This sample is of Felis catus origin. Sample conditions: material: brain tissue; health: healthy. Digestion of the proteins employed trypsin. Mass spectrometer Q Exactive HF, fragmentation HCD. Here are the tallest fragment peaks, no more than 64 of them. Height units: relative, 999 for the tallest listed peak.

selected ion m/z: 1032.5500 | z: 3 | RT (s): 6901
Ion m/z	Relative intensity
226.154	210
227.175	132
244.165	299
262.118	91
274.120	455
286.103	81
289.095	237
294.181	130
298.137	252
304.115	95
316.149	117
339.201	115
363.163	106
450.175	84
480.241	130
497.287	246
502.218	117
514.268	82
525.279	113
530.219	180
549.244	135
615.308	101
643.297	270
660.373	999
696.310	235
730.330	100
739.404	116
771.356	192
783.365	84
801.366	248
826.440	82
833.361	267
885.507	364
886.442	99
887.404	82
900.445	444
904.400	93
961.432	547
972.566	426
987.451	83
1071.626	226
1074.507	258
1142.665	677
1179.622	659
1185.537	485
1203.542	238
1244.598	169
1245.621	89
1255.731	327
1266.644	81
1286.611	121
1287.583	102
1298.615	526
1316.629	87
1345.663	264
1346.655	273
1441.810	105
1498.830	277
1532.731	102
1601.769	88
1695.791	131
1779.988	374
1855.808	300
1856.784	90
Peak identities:
* 660.373 = y6
* 885.507 = y8 +PK
* 972.566 = y9 +S
* 1071.626 = y10 +V
* 1142.665 = y11 +A
* 1255.731 = y12 +I
* 1441.810 = y13 +W
* 1498.830 = y14 +G
* 1779.988 = y17 +PAL
* 530.219 = b4
* 643.297 = b5 +L
* 730.330 = b6 +S
* 801.366 = b7 +A
* 900.445 = b8 +V
* 1203.542 = b11 +SES
* 1316.629 = b12 +I
* 783.365 = b7-H2O
* 1185.537 = b11-H2O
* 1298.615 = b12-H2O
* 502.218 = a4
* 615.308 = a5
* 226.154 = int(PK)
* 262.118 = int(FN)
* 298.137 = int(VSE-H2O)
* 316.149 = int(VSE)
* 339.201 = int(PALG)
* 525.279 = int(PALGW)
Peptide: MFNHLSAVSESIPALGWIAVSPKPGPYVK
Reliability: 99%
Next best: n/a
PTMs: none
Chemical formula: C145H223N35O38S
Calculated mass: 3094.6314 Da
Mass error: -1.0 ppm
Intensity explained: 53%
Backbone bonds with an ion: 15 of 28
From protein: Adenylyl cyclase-associated protein (CAP2, A0ABI7YY55)